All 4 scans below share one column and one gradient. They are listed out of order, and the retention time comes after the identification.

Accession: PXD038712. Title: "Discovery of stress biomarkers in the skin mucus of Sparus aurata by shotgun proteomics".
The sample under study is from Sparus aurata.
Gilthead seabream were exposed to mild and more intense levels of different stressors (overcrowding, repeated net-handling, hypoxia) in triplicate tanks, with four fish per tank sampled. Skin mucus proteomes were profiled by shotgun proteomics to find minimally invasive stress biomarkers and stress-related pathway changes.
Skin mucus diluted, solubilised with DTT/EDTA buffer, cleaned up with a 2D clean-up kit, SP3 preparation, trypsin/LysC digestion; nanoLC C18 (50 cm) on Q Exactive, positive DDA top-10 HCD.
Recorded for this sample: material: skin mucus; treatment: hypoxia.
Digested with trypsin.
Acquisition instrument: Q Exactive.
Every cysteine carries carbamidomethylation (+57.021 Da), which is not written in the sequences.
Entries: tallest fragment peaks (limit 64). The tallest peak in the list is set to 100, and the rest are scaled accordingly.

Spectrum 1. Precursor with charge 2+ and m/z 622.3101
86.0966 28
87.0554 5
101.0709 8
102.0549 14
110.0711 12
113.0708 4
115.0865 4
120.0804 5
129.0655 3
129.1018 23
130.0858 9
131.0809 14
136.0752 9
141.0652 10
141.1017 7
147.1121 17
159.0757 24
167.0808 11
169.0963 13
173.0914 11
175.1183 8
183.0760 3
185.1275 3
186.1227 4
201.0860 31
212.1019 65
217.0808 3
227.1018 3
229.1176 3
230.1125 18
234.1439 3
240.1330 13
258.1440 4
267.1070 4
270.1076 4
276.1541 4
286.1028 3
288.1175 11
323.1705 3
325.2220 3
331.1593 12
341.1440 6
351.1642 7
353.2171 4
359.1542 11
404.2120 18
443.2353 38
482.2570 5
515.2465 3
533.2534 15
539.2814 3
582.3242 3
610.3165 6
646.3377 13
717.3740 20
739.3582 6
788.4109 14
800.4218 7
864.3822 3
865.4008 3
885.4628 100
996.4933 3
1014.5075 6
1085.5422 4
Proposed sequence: ASAEPAALEGAEK
Assignment confidence: 0.99
What each peak is:
885.46	y9
212.10	b3-H2O
443.24	y9^2
201.09	internal-AE
86.10	L/I immonium
159.08	b2
129.10	y1-H2O
717.37	y7
230.11	b3
404.21	y4
147.11	y1
533.25	y5
788.41	y8
131.08	a2
102.05	E immonium
240.13	internal-PAA
169.10	internal-PA
646.34	y6
331.16	a4
173.09	internal-AE-CO
359.15	b4
288.12	internal-SAE
141.07	b2-H2O
130.09	y1-NH3
101.07	internal-GA-CO
141.10	internal-PA-CO
1014.51	y10
341.14	b4-H2O
482.26	internal-PAALE
1085.54	y11
276.15	y2
258.14	y2-H2O
270.11	internal-SAE-H2O
353.22	internal-PAAL
185.13	internal-AL
183.08	internal-AE-H2O
996.49	y10-H2O
539.28	internal-PAALEG
227.10	internal-EP
129.07	internal-GA
515.25	y5-H2O
Eluted at 32.5 min

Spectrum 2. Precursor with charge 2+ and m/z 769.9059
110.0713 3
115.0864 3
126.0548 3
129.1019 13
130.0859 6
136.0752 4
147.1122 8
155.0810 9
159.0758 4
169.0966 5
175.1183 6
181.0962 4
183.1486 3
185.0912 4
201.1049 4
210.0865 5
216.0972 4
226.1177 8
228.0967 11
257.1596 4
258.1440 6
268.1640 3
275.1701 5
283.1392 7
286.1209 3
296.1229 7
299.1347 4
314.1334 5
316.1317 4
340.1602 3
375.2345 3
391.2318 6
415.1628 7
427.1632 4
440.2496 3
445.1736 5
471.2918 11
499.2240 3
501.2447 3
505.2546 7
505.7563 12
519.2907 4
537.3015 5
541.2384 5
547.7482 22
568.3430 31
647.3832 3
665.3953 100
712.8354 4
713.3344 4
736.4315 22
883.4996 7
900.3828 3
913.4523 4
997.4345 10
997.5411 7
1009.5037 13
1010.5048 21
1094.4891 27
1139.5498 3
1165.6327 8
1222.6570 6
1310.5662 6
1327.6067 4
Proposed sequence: ASSAGPANFAPPPVQK
Assignment confidence: 0.99
What each peak is:
665.40	y6
568.34	y5
736.43	y7
129.10	y1-H2O
471.29	y4
228.10	b3-H2O
155.08	internal-GP
147.11	y1
226.12	internal-AGP
1165.63	y11
283.14	internal-PAN
883.50	y8
997.54	y9
258.14	y2-NH3
391.23	internal-PPPV
1222.66	y12
130.09	y1-NH3
275.17	y2
169.10	internal-PA
257.16	y2-H2O
159.08	b2
519.29	internal-PPPVQ
299.13	b4-H2O
216.10	internal-SAG
340.16	internal-GPAN
501.24	internal-PANFA
Eluted at 55.3 min

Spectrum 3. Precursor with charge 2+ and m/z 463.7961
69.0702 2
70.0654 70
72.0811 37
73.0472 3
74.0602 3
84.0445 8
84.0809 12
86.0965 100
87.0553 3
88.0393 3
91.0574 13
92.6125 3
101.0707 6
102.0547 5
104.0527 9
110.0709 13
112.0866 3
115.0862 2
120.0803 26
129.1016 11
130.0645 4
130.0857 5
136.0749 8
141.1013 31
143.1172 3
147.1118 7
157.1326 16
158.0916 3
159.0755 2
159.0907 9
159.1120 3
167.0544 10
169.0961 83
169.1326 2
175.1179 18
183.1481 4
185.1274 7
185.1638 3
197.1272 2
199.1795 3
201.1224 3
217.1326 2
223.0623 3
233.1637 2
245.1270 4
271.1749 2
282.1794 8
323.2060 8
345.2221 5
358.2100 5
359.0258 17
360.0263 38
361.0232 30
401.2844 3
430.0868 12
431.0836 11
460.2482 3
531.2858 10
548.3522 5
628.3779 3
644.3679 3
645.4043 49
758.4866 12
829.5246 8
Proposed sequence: PALPFILR
Assignment confidence: 0.99
What each peak is:
86.10	L/I immonium
169.10	b2
70.07	P immonium
645.40	y5
141.10	a2
120.08	F immonium
175.12	y1
157.13	internal-AL-CO
758.49	y6
282.18	b3
323.21	y5^2
829.52	y7
185.13	internal-AL
358.21	internal-LPF
548.35	y4
245.13	internal-PF
401.28	y3
158.09	y1-NH3
112.09	R-NH3 immonium
628.38	y5-NH3
271.17	y2-NH3
217.13	internal-PF-CO
Eluted at 117.3 min

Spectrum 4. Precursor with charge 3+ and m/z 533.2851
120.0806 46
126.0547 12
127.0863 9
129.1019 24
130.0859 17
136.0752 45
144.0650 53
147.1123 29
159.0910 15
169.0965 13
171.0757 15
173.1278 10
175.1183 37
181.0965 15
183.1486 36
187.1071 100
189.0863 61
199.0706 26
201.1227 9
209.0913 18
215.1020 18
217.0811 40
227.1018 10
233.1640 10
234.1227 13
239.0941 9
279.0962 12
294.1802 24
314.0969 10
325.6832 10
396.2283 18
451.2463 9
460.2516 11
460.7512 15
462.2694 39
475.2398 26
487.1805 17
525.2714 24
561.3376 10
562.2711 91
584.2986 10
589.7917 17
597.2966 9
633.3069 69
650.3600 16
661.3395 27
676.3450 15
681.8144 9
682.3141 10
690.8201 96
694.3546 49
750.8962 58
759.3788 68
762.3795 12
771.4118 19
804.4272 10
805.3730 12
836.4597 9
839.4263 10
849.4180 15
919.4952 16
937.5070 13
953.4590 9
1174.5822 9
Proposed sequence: PLGRPEVSTVSGGWR
Assignment confidence: 0.99
What each peak is:
562.27	y5
750.90	y14^2
694.35	y13^2
175.12	y1
183.15	a2
661.34	y6
475.24	y4
650.36	b6
919.50	b9-H2O
159.09	W immonium
849.42	y8
937.51	b9
762.38	y7
460.25	b9-H2O^2
325.68	b6^2
836.46	b8
1174.58	y11
Eluted at 73.0 min